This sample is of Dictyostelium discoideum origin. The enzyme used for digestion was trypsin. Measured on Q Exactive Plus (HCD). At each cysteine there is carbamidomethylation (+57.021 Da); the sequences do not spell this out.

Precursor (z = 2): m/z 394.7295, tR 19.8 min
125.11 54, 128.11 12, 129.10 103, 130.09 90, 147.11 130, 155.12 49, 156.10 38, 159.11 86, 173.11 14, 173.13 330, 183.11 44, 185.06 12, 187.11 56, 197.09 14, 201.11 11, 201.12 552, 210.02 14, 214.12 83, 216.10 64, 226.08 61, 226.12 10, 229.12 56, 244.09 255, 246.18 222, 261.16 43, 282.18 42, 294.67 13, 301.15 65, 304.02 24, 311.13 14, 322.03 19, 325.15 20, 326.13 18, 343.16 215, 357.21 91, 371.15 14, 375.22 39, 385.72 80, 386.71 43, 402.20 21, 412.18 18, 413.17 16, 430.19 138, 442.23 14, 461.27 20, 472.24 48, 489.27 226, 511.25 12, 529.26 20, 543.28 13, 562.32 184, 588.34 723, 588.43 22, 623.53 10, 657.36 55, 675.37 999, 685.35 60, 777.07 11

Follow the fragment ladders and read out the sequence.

The neutral mass of the precursor (m/z 394.7295, 2+) is 787.444 Da.

Reading from the C-terminal end, the y series starts at water plus a proton (19.018):
y1 147.11: +128.09 = K
y2 246.18: +99.07 = V
y3 375.22: +129.04 = E
y4 489.27: +114.05 = N
y5 588.34: +99.07 = V
y6 675.37: +87.03 = S
What is left from the last y ion to MH+: 113.08 = L/I

b series (read from the N-terminus; start 1.007, a proton):
b2 201.12: +200.11 = a gap that could be L/I + S, or T + V
b ion 543.28: +342.16 = an unread stretch
Remaining mass between the last b ion and MH+ - H2O: 227.16 = a gap that could be K + V

The matched peptide is LSVNEVK, calculated mass 787.444 Da. The mass differences alone cannot distinguish L from I.

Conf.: 99%
Peak identities:
675.37 y6
588.34 y5
201.12 b2
173.13 a2
244.09 internal NE
489.27 y4
246.18 y2
343.16 internal VNE
430.19 internal SVNE
147.11 y1
129.10 y1-H2O
357.21 y3-H2O
130.09 y1-NH3
159.11 internal SV-CO
214.12 internal VN
385.72 precursor-H2O²⁺
301.15 internal SVN
216.10 internal NE-CO
226.08 internal NE-H2O
187.11 internal SV
229.12 internal EV
657.36 y6-H2O
472.24 y4-NH3
183.11 b2-H2O
282.18 b3-H2O
375.22 y3
325.15 internal VNE-H2O
442.23 internal VNEV
294.67 y5²⁺
543.28 b5